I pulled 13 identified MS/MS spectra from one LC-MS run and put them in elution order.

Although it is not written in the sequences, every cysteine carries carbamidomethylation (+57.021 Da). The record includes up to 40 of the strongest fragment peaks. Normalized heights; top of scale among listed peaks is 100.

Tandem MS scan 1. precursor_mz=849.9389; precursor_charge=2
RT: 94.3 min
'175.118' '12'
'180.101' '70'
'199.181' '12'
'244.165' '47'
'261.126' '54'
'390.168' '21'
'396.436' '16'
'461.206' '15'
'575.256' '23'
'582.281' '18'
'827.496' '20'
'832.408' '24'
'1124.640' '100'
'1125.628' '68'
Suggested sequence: LM(+15.99)EANPEAGIIQTAPK
Assignment confidence: probable
Mods: oxidation on M2
Matched intensity: 31%
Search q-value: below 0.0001
Species: Pseudomonas aeruginosa
Matched peaks: 244.17 y2; 261.13 b2; 390.17 b3; 461.21 b4; 827.50 y8

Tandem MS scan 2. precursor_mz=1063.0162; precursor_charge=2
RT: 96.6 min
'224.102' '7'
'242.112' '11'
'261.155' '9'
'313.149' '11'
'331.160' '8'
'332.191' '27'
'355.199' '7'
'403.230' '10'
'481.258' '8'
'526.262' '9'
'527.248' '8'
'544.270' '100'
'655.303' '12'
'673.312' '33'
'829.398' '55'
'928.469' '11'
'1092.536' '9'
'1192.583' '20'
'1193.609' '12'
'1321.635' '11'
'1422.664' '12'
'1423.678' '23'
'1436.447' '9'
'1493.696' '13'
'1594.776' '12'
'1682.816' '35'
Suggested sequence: IGTTASTATETYVGVEPDANK
Assignment confidence: secure
Mods: none
Matched intensity: 72%
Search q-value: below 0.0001
Species: Pseudomonas aeruginosa
Matched peaks: 261.16 y2; 331.16 int GTTA; 332.19 y3; 355.20 b4-H2O; 526.26 y5-H2O; 527.25 y5-NH3; 544.27 y5; 655.30 y6-H2O; 673.31 y6; 829.40 y8; 928.47 y9; 1192.58 y11; 1321.64 y12; 1422.66 y13; 1493.70 y14; 1594.78 y15

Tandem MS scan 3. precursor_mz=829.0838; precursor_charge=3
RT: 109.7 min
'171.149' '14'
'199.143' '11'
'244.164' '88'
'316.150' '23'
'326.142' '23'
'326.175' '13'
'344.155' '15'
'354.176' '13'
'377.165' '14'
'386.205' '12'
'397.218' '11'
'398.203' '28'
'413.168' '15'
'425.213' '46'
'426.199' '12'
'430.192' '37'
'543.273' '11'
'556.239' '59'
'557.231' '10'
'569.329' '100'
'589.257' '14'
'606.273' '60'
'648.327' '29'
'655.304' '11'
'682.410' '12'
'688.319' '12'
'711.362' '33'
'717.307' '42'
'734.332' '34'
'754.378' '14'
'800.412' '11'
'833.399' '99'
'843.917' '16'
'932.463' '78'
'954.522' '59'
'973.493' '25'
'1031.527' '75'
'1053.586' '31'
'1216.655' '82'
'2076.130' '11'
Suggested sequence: VNSEVLSAPATNGDVVVVQTQDDK
Assignment confidence: probable
Mods: none
Matched intensity: 40%
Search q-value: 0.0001
Species: Pseudomonas aeruginosa
Matched peaks: 316.15 int SEV; 377.17 y3; 413.17 b4-NH3; 430.19 b4; 606.27 y5; 711.36 b7-H2O; 717.31 y6-NH3; 734.33 y6; 800.41 b8; 833.40 y7; 932.46 y8; 1031.53 y9
Likely co-fragmented peptide: AGNTVYVSGQIPLDPK [z=2] - 244.16 y2; 344.16 b4; 569.33 y5; 682.41 y6; 954.52 y9; 1053.59 y10; 1216.66 y11

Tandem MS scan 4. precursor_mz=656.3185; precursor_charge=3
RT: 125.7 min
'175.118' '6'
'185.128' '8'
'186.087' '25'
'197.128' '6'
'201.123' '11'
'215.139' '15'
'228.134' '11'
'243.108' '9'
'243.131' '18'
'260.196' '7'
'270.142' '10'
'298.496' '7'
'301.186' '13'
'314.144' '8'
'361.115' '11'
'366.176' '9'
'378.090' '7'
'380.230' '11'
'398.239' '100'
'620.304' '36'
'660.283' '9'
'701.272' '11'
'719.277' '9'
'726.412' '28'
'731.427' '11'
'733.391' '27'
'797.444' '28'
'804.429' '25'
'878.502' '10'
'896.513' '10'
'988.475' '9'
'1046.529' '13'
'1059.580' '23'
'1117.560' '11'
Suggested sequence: ICCTTTIAGGQAICEALK
Assignment confidence: probable
Mods: only the fixed ones
Matched intensity: 33%
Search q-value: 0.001
Species: Pseudomonas aeruginosa
Matched peaks: 186.09 int AGG; 243.11 int GGQ; 260.20 y2; 314.14 int AGGQ; 361.12 int CEA; 620.30 y5; 719.28 b6-H2O; 733.39 y6; 804.43 y7; 1046.53 y10; 1117.56 y11

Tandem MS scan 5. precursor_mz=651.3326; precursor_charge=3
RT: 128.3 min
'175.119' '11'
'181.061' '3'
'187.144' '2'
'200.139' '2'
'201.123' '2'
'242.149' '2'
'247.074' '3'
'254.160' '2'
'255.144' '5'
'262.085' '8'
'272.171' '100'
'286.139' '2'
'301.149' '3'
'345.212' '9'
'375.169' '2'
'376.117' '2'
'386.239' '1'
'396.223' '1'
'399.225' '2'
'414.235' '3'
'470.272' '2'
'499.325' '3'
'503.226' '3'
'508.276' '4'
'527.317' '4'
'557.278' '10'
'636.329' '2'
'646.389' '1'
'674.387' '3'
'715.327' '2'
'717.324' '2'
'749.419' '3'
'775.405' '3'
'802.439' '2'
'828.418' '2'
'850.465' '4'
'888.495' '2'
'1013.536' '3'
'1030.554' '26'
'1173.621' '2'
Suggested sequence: NM(+15.99)IQVDLNGTTLQYPTK
Assignment confidence: secure
Mods: oxidation on M2
Matched intensity: 15%
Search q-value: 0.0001
Species: Pseudomonas aeruginosa
Matched peaks: 262.09 b2; 345.21 y3; 375.17 b3; 503.23 b4; 508.28 y4; 636.33 y5; 717.32 b6; 749.42 y6; 850.47 y7

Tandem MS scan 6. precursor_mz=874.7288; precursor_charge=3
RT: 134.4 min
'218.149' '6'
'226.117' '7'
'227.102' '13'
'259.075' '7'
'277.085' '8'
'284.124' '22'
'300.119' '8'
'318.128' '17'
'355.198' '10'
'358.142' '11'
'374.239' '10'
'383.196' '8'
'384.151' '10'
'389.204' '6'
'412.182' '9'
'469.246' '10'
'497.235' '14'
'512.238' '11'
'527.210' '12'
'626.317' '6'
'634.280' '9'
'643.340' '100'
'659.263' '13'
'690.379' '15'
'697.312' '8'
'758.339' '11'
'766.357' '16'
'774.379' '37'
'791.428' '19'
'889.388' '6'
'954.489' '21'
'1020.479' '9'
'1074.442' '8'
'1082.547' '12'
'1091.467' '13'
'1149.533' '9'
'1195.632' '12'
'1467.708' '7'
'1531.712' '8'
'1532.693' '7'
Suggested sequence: TTDVTGNCELPEGVEM(+15.99)VMPGDNIK
Assignment confidence: probable
Mods: oxidation on M16
Matched intensity: 61%
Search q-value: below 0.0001
Species: Pseudomonas aeruginosa
Matched peaks: 227.10 int PE; 259.08 int EM(+15.99)-H2O; 277.09 int EM(+15.99); 284.12 int PEG; 300.12 b3-H2O; 318.13 b3; 374.24 y3; 384.15 int PGDN; 497.24 int PGDNI; 512.24 int PEGVE; 626.32 y6-NH3; 643.34 y6; 766.36 y14^2; 774.38 y7; 1020.48 y9; 1074.44 b10-NH3; 1091.47 b10; 1149.53 y10; 1467.71 y14-CH4SO; 1531.71 y14
Likely co-fragmented peptide: SFQEAAPQADDVAVLQYTGGTTGVAK [z=3] - 218.15 y2; 634.28 b6; 690.38 y8; 791.43 y9; 954.49 y10; 1082.55 y11; 1195.63 y12

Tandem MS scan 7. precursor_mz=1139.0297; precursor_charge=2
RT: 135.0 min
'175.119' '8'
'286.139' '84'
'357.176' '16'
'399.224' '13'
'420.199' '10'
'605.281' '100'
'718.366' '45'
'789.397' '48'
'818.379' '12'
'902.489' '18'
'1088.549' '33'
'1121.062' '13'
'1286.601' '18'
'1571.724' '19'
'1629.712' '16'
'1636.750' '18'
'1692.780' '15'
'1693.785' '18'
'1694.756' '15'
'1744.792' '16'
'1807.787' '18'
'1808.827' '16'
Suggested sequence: GDILADGPSTDM(+15.99)GELALGQNMR
Assignment confidence: secure
Mods: oxidation on M12
Matched intensity: 77%
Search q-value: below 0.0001
Species: Pseudomonas aeruginosa
Matched peaks: 175.12 y1; 286.14 b3; 357.18 int LADG; 399.22 b4; 420.20 y3; 605.28 y5; 718.37 y6; 789.40 y7; 818.38 y15^2; 902.49 y8; 1088.55 y10; 1692.78 y16; 1693.79 y16 iso1; 1807.79 y17

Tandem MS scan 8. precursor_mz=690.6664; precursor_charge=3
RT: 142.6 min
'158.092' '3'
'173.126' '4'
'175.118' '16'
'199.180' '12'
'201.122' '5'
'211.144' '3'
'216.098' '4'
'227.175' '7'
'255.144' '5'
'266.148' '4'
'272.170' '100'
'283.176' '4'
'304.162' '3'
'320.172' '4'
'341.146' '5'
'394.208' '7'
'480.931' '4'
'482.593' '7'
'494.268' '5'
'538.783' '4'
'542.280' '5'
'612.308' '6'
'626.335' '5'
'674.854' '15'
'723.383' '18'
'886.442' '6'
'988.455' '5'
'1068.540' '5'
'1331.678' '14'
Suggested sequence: LLEDAPPAQFFDNPQDPR
Assignment confidence: probable
Mods: none
Matched intensity: 60%
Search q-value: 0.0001
Species: Pseudomonas aeruginosa
Matched peaks: 158.09 y1-NH3; 175.12 y1; 199.18 a2; 227.18 b2; 255.14 y2-NH3; 266.15 int APP; 272.17 y2; 341.15 int PQD; 394.21 int PPAQ; 542.28 b5; 612.31 y5

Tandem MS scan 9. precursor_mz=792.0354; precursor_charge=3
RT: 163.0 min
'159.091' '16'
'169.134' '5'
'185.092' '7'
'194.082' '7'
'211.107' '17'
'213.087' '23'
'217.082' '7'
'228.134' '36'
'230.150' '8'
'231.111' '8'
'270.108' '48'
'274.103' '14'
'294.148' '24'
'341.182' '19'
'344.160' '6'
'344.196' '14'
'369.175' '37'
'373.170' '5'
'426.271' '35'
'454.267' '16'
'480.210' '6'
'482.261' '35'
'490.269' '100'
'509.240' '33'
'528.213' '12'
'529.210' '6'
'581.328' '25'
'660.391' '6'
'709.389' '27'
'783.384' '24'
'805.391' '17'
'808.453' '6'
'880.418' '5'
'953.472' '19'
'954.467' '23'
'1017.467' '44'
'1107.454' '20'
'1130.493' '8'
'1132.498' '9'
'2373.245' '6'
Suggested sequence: VQPGDVLVSDMTDPDWEPVM(+15.99)K
Assignment confidence: probable
Mods: oxidation on M20
Matched intensity: 77%
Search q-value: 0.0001
Species: Pseudomonas aeruginosa
Matched peaks: 159.09 W immonium; 185.09 int DP-CO; 211.11 b2-NH3; 213.09 int DP; 217.08 int TD; 228.13 b2; 230.15 y2-CH4SO; 270.11 int PGD; 294.15 y2; 369.18 int PGDV; 426.27 y4-CH4SO; 480.21 b5-NH3; 482.26 int PGDVL; 490.27 y4; 509.24 y8^2; 581.33 int PGDVLV; 709.39 b7; 805.39 y6; 808.45 b8; 953.47 y8-CH4SO; 954.47 y8-CH4SO iso1; 1017.47 y8; 1132.50 y9

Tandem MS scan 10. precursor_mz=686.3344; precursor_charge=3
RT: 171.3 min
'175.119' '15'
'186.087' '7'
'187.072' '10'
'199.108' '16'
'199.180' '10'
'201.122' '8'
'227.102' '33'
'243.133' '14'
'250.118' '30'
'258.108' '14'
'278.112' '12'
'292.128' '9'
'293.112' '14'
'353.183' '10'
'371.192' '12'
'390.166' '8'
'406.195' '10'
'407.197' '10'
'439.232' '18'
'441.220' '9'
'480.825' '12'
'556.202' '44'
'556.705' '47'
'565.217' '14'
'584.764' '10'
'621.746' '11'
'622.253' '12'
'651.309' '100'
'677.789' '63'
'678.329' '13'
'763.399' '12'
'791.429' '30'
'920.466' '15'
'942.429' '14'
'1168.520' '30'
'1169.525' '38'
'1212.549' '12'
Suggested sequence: AADLYELIPEYQPDTYR
Assignment confidence: probable
Mods: none
Matched intensity: 37%
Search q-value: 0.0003
Species: Pseudomonas aeruginosa
Matched peaks: 175.12 y1; 258.11 b3; 353.18 b4-H2O; 371.19 b4; 390.17 int PEY; 406.20 int LYE; 439.23 y3; 584.76 y9^2; 651.31 y5; 942.43 y7; 1168.52 y9; 1169.53 y9 iso1

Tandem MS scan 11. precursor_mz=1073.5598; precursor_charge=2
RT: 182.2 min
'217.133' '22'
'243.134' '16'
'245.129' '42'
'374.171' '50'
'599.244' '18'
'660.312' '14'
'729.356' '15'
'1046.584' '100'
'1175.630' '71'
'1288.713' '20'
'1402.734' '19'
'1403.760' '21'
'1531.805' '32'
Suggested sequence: IEPFEGANIEPAALEFTGIK
Assignment confidence: probable
Mods: none
Matched intensity: 73%
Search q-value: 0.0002
Species: Pseudomonas aeruginosa
Matched peaks: 217.13 int PF-CO; 243.13 b2; 245.13 int PF; 374.17 int EPF; 1046.58 y10; 1175.63 y11; 1288.71 y12

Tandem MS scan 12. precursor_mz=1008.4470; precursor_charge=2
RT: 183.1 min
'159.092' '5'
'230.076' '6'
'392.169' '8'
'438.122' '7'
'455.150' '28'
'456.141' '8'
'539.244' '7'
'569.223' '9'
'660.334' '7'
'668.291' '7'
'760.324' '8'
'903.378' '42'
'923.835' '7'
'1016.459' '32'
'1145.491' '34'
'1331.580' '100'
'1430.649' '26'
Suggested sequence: ENGGDLVWELGSGYFGCR
Assignment confidence: probable
Mods: only the fixed ones
Matched intensity: 89%
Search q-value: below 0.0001
Species: Pseudomonas aeruginosa
Matched peaks: 159.09 W immonium; 230.08 int GGD; 392.17 y3; 455.15 b5-H2O; 539.24 y4; 569.22 b6-NH3; 668.29 b7-NH3; 903.38 y8; 1016.46 y9; 1145.49 y10; 1331.58 y11; 1430.65 y12

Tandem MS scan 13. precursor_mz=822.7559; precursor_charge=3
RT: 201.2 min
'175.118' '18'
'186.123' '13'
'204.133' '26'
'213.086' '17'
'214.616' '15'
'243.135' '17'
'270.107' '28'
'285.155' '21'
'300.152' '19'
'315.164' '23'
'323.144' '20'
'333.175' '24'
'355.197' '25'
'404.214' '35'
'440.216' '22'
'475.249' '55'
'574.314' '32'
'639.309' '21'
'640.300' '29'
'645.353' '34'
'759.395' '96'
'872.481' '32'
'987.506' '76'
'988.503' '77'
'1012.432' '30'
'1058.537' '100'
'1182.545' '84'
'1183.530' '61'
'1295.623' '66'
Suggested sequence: GPDIQEWGELGLLADLNAVAAEGK
Assignment confidence: secure
Mods: none
Matched intensity: 81%
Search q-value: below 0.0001
Species: Pseudomonas aeruginosa
Matched peaks: 186.12 y2-H2O; 204.13 y2; 213.09 int PD; 243.14 int EL; 270.11 b3; 285.16 int NAV; 300.15 int GEL; 315.16 y3-H2O; 333.18 y3; 404.21 y4; 475.25 y5; 574.31 y6; 645.35 y7; 759.40 y8; 872.48 y9; 987.51 y10; 988.50 y10 iso1; 1012.43 b9; 1058.54 y11; 1182.55 b11; 1295.62 b12

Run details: Material from Pseudomonas aeruginosa PAO1 was analysed. Cell pellets lysed in HEPES/SDS, benzonase, DTT/iodoacetamide, magnetic bead (SP3-like) clean-up, trypsin digestion; C18 nanoLC 240-min gradient on Q Exactive, DDA top10 and DIA 24 m/z windows. Sample conditions: material: cells; medium: M9 minimal medium; time: 16 h (mid-log phase). Cleaved with trypsin. Recorded on Q Exactive.